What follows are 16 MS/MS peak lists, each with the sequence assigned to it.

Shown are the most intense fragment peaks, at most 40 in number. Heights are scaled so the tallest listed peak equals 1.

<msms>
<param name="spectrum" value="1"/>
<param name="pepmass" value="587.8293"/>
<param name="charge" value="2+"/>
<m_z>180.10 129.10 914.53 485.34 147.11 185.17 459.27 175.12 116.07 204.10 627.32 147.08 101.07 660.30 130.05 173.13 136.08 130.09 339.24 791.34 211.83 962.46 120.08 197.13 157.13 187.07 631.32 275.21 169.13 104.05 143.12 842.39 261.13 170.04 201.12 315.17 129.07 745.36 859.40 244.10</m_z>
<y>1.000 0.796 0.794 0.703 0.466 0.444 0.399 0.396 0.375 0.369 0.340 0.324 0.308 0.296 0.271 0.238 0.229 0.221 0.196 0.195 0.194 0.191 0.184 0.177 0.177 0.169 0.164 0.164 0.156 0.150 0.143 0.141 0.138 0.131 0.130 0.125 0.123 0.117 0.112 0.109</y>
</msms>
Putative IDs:
1) IM(ox)SLNDPLKK (prob. 0.90)
Explained peaks: 104.05 is imm M; 129.10 is y1-H2O+; 130.09 is y1-NH3+; 147.11 is y1+; 197.13 is b2-CH4SO+; 261.13 is b2+; 275.21 is y2+; 315.17 is internal SLN; 339.24 is internal PLK; 485.34 is y4+; 914.53 is y8+

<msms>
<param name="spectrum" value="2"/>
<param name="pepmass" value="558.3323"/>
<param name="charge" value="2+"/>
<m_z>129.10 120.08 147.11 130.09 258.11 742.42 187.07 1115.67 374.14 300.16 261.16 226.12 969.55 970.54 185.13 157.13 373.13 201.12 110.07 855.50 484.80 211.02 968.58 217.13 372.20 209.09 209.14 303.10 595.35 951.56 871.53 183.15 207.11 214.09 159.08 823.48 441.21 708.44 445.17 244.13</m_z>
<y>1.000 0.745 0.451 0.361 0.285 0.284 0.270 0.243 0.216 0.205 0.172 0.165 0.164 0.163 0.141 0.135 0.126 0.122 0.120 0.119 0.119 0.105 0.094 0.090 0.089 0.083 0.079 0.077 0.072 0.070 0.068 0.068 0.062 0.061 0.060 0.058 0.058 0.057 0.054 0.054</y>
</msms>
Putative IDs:
1) FPIRVELNK (prob. 0.99)
Explained peaks: 120.08 is imm F; 129.10 is y1-H2O+; 130.09 is y1-NH3+; 147.11 is y1+; 217.13 is a2+; 244.13 is y2-NH3+; 261.16 is y2+; 484.80 is y8++; 595.35 is internal PIRVE; 708.44 is internal PIRVEL; 742.42 is b6+; 855.50 is b7+; 871.53 is y7+; 951.56 is y8-NH3+; 968.58 is y8+; 969.55 is b8+

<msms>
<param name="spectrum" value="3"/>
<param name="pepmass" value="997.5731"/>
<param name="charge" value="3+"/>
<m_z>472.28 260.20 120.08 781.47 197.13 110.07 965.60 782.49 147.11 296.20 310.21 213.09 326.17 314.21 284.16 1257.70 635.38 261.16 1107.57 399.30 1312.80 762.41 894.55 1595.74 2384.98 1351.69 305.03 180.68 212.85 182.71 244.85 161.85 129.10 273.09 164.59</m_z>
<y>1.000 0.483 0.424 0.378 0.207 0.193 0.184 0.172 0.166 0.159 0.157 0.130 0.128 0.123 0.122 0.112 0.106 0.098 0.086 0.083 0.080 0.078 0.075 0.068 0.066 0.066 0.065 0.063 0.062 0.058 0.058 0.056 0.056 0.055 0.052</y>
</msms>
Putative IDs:
1) LSLIGFTGGFNPFLTLSFLALPVIPDIK (prob. 0.90)
Explained peaks: 120.08 is imm F; 129.10 is y1-H2O+; 147.11 is y1+; 197.13 is internal PV; 213.09 is internal PD; 260.20 is y2+; 261.16 is internal FL; 296.20 is b3-H2O+; 310.21 is internal LPV; 314.21 is b3+; 326.17 is internal IPD; 472.28 is y4+; 781.47 is y7+; 894.55 is y8+; 965.60 is y9+; 1107.57 is b11+; 1312.80 is y12+; 1351.69 is b13+

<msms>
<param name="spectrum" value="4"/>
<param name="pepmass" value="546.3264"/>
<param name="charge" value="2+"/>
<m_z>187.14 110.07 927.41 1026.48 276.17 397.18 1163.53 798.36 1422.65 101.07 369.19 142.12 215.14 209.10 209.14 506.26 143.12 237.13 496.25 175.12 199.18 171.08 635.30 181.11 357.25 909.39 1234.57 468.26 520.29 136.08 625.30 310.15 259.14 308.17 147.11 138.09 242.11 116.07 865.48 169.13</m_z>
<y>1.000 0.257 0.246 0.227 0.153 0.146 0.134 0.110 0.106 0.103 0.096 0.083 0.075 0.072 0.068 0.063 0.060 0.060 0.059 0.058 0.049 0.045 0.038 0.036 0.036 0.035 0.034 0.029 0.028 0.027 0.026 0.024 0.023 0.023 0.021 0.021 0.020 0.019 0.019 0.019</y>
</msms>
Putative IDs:
1) LLEEHLPLK (prob. 0.90)
Explained peaks: 110.07 is imm H; 147.11 is y1+; 199.18 is a2+; 357.25 is y3+; 865.48 is y7+

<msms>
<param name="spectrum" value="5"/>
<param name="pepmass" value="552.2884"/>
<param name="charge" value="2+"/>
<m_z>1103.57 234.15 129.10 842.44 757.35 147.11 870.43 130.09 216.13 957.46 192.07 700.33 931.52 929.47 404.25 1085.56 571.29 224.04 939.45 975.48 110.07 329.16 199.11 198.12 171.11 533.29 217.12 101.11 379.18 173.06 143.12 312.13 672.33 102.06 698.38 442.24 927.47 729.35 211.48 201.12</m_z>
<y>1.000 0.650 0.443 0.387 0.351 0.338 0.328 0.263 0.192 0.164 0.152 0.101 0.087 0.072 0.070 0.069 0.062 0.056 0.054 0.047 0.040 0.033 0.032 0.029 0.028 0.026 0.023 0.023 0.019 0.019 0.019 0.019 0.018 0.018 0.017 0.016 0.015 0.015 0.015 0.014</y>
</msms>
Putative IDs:
1) GDRLEEGISK (prob. 0.99)
Explained peaks: 101.11 is imm K; 102.06 is imm E; 129.10 is y1-H2O+; 130.09 is y1-NH3+; 143.12 is internal GI-CO; 147.11 is y1+; 171.11 is internal GI; 173.06 is b2+; 201.12 is internal IS; 216.13 is y2-H2O+; 217.12 is y2-NH3+; 234.15 is y2+; 312.13 is b3-NH3+; 329.16 is b3+; 379.18 is b7++; 404.25 is y4+; 442.24 is b4+; 533.29 is y5+; 571.29 is b5+; 672.33 is a6+; 700.33 is b6+; 729.35 is a7+; 757.35 is b7+; 842.44 is a8+; 870.43 is b8+; 929.47 is a9+; 931.52 is y8+; 939.45 is b9-H2O+; 957.46 is b9+; 1103.57 is p+

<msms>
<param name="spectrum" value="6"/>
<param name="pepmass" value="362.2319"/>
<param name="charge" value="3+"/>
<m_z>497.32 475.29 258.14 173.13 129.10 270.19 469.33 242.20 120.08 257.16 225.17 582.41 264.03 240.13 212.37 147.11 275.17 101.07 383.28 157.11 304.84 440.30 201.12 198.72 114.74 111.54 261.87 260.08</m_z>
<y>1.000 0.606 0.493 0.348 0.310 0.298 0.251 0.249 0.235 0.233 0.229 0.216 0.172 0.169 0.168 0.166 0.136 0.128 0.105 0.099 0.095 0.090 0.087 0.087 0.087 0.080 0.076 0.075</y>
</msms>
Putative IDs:
1) RLIGGLSLQK (prob. 0.99)
Explained peaks: 101.07 is imm Q; 129.10 is y1-H2O+; 147.11 is y1+; 173.13 is internal LS-CO; 201.12 is internal LS; 242.20 is a2+; 257.16 is y2-H2O+; 258.14 is y2-NH3+; 270.19 is b2+; 275.17 is y2+; 383.28 is b3+; 440.30 is b4+; 469.33 is a5+; 475.29 is y4+; 497.32 is b5+

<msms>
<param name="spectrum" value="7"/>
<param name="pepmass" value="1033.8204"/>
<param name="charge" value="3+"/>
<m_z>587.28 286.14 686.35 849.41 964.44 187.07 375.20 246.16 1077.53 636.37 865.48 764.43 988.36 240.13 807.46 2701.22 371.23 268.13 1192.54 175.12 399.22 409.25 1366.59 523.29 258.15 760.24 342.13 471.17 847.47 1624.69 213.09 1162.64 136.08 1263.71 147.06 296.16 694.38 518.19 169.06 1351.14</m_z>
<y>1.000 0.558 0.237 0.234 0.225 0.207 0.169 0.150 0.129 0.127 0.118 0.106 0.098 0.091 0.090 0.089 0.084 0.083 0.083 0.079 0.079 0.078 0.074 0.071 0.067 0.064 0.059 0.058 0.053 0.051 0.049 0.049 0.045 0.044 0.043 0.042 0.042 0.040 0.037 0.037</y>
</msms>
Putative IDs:
1) EGVIPPTINIQTPDEEC[+71.0371]DLDYVPDEAR (prob. 0.90)
Explained peaks: 136.08 is imm Y; 169.06 is b2-H2O+; 175.12 is y1+; 187.07 is b2+; 213.09 is internal PD; 246.16 is y2+; 258.15 is a3+; 268.13 is b3-H2O+; 286.14 is b3+; 296.16 is internal PPT; 342.13 is internal PDE; 371.23 is a4+; 375.20 is y3+; 399.22 is b4+; 409.25 is internal IPPT; 471.17 is internal PDEE; 518.19 is internal C[+71.0371]DLD; 523.29 is internal PPTIN; 587.28 is y5+; 636.37 is internal PPTINI; 686.35 is y6+; 694.38 is b7+; 760.24 is internal PDEEC[+71.0371]D; 807.46 is b8+; 849.41 is y7+; 964.44 is y8+; 1077.53 is y9+; 1162.64 is b11+; 1192.54 is y10+; 1366.59 is y11+; 1624.69 is y13+; 2701.22 is y23+

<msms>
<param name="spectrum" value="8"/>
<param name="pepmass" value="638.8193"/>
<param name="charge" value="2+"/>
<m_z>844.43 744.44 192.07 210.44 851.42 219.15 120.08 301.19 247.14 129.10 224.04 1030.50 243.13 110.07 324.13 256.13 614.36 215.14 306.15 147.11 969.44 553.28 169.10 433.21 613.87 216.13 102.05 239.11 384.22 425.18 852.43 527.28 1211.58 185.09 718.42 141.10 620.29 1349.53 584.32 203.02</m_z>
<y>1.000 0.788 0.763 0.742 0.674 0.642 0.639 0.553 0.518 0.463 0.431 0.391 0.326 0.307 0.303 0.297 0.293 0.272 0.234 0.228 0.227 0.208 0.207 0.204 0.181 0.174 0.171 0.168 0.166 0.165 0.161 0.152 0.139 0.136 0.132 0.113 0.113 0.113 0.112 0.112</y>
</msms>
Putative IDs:
1) FVADPYGPPGTR (prob. 0.90)
Explained peaks: 120.08 is imm F; 219.15 is a2+; 247.14 is b2+; 256.13 is internal PGT; 433.21 is b4+; 584.32 is y6+; 844.43 is y8+; 1030.50 is y10+

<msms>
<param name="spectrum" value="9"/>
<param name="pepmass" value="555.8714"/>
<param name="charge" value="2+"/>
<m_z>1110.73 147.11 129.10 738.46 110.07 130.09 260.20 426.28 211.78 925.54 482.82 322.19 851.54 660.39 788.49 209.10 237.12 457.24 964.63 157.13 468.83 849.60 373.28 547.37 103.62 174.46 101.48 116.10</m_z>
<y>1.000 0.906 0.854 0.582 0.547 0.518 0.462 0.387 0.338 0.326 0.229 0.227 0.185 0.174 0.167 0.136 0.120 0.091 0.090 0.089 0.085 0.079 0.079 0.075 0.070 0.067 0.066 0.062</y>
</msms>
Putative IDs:
1) RKKPLDIIK (prob. 0.90)
Explained peaks: 129.10 is y1-H2O+; 130.09 is y1-NH3+; 147.11 is y1+; 260.20 is y2+; 373.28 is y3+; 426.28 is b7++; 482.82 is b8++; 547.37 is p-NH3++; 738.46 is b6+; 851.54 is b7+; 964.63 is b8+; 1110.73 is p+

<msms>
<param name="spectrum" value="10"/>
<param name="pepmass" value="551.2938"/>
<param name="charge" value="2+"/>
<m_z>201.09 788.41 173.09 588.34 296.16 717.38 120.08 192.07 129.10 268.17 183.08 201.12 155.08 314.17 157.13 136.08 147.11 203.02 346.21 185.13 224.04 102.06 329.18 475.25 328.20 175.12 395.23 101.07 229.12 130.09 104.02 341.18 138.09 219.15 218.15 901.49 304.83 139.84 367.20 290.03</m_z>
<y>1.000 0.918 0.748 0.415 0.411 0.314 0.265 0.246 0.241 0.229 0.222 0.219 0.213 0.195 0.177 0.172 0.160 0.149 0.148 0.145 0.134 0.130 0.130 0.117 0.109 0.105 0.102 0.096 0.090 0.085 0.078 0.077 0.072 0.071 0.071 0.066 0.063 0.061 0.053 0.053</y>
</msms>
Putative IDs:
1) EAIAELEQAK (prob. 0.99)
Explained peaks: 101.07 is imm Q; 102.06 is a1+; 129.10 is y1-H2O+; 130.09 is y1-NH3+; 147.11 is y1+; 157.13 is internal AI-CO; 173.09 is a2+; 183.08 is b2-H2O+; 185.13 is internal AI; 201.09 is b2+; 201.12 is y2-NH3+; 218.15 is y2+; 296.16 is b3-H2O+; 314.17 is b3+; 328.20 is y3-H2O+; 329.18 is y3-NH3+; 346.21 is y3+; 367.20 is b4-H2O+; 475.25 is y4+; 588.34 is y5+; 717.38 is y6+; 788.41 is y7+

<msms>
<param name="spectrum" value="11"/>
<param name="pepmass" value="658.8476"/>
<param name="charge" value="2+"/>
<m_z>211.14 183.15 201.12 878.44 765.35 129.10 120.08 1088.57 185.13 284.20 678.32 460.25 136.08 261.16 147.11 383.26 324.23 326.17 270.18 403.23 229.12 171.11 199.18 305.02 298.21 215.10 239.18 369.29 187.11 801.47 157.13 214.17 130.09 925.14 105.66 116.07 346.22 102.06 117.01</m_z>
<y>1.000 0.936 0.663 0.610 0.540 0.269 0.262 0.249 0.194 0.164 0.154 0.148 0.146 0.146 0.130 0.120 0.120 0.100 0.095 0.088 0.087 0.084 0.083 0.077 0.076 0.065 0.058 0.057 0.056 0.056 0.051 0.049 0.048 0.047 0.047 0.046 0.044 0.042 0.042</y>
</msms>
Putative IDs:
1) DIPLISSMGAANK (prob. 0.99)
Explained peaks: 129.10 is y1-H2O+; 130.09 is y1-NH3+; 147.11 is y1+; 183.15 is internal IP-CO; 201.12 is a2+; 211.14 is internal IP; 229.12 is b2+; 261.16 is y2+; 324.23 is internal IPL; 326.17 is b3+; 403.23 is y4+; 460.25 is y5+; 678.32 is y7+; 765.35 is y8+; 878.44 is y9+; 1088.57 is y11+

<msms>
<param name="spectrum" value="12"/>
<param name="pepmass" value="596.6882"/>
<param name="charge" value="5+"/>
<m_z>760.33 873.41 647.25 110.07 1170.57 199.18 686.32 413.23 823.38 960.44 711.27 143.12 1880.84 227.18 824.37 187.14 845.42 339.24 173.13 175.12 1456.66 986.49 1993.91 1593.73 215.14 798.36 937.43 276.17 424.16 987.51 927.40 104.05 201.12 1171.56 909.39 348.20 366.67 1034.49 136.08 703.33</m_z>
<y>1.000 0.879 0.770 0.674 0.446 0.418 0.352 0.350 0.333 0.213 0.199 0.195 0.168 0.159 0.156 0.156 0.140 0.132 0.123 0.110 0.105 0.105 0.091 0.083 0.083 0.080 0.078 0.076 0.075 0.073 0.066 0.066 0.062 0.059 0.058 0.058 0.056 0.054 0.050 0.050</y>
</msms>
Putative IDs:
1) MREDDLLIITADHGNDPIHHGTDHTR (prob. 0.99)
Explained peaks: 104.05 is imm M; 110.07 is imm H; 175.12 is y1+; 187.14 is internal IT-CO; 199.18 is internal LL-CO; 215.14 is internal IT; 227.18 is internal LL; 276.17 is y2+; 348.20 is internal PIH; 413.23 is y3+; 424.16 is internal DHGN; 647.25 is b5+; 686.32 is y6+; 760.33 is b6+; 823.38 is y7+; 845.42 is a7+; 873.41 is b7+; 960.44 is y8+; 986.49 is b8+; 1170.57 is y10+; 1456.66 is y13+; 1593.73 is y14+; 1880.84 is y17+; 1993.91 is y18+

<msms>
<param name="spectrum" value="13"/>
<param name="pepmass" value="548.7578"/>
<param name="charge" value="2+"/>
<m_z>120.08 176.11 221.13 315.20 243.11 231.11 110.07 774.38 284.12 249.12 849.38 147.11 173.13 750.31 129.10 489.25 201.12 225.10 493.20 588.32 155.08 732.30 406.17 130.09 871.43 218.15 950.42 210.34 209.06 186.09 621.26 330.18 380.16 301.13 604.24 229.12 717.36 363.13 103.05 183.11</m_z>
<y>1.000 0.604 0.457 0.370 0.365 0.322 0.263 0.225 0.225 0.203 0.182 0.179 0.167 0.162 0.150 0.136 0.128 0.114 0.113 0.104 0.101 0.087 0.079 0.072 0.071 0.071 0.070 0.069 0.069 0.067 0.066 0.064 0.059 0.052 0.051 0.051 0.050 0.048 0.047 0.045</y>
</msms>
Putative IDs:
1) [-17.0265]-QNPGEVC[+71.0371]PAK (prob. 0.90)
Explained peaks: 129.10 is y1-H2O+; 130.09 is y1-NH3+; 147.11 is y1+; 201.12 is y2-NH3+; 209.06 is b2-NH3+; 218.15 is y2+; 284.12 is internal PGE; 315.20 is y3+; 363.13 is b4-NH3+; 380.16 is b4+; 489.25 is y4+; 588.32 is y5+; 717.36 is y6+; 774.38 is y7+; 871.43 is y8+

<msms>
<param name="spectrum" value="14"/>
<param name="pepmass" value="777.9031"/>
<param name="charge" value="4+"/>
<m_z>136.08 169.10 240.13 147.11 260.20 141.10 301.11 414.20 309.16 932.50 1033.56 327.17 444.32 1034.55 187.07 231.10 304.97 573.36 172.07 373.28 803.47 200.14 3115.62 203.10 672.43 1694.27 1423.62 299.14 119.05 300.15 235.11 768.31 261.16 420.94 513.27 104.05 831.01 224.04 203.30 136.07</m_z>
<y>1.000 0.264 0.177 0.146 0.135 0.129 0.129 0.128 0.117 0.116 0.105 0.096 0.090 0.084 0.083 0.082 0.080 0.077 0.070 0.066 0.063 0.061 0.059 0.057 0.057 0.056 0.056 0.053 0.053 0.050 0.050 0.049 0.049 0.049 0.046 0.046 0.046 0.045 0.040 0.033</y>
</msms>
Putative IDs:
1) GGGEIVNLLGNGSAYYAPAASLTEMVEAILK (prob. 0.90)
Explained peaks: 104.05 is imm M; 136.08 is imm Y; 141.10 is internal AP-CO; 147.11 is y1+; 169.10 is internal AP; 172.07 is b3+; 187.07 is internal GE; 203.10 is internal TE-CO; 231.10 is internal TE; 235.11 is internal AY; 240.13 is internal APA; 260.20 is y2+; 300.15 is internal GEI; 301.11 is b4+; 327.17 is internal PAAS; 373.28 is y3+; 414.20 is b5+; 444.32 is y4+; 513.27 is b6+; 573.36 is y5+; 672.43 is y6+; 803.47 is y7+; 1033.56 is y9+

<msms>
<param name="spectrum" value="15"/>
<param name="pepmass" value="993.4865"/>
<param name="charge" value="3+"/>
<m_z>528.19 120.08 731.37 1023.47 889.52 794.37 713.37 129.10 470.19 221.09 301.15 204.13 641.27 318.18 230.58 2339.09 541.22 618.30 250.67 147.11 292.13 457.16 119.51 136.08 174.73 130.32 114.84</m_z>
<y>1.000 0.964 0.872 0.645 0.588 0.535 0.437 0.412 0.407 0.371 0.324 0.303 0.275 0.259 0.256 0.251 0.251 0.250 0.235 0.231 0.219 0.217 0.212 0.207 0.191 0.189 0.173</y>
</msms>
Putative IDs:
1) IM(ox)TGAQIPEGADAVVMIELTQAFEENGK (prob. 0.90)
Explained peaks: 120.08 is imm F; 129.10 is y1-H2O+; 147.11 is y1+; 204.13 is y2+; 301.15 is y3-NH3+; 318.18 is y3+; 470.19 is internal PEGAD; 541.22 is internal PEGADA; 618.30 is b6+; 713.37 is b7-H2O+; 731.37 is b7+; 794.37 is y7+; 1023.47 is y9+

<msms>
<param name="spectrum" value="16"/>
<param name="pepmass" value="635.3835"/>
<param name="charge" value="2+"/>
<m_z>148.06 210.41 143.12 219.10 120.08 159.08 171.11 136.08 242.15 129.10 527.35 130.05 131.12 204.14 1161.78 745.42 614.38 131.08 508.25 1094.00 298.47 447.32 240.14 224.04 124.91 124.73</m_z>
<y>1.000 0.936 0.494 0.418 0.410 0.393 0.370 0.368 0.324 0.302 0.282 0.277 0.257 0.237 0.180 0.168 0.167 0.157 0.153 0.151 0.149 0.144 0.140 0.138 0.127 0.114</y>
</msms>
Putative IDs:
1) AVIQLMSPLLGK (prob. 0.90)
Explained peaks: 129.10 is y1-H2O+; 143.12 is a2+; 171.11 is b2+; 204.14 is y2+; 527.35 is y5+; 614.38 is y6+; 745.42 is y7+

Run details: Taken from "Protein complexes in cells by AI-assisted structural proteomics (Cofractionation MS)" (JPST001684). The biological material was derived from Bacillus subtilis subsp. subtilis str. 168. The study maps protein–protein interactions in Bacillus subtilis by combining in-cell crosslinking MS, co-fractionation MS and AlphaFold-Multimer structure prediction. In this co-fractionation dataset, lysates of cells crosslinked in vivo with DSSO and of untreated cells (three replicates each) were separated by size exclusion chromatography and fractions analysed by label-free LC-MS/MS to compare co-elution profiles. Digestion: trypsin. Data acquired on Q Exactive.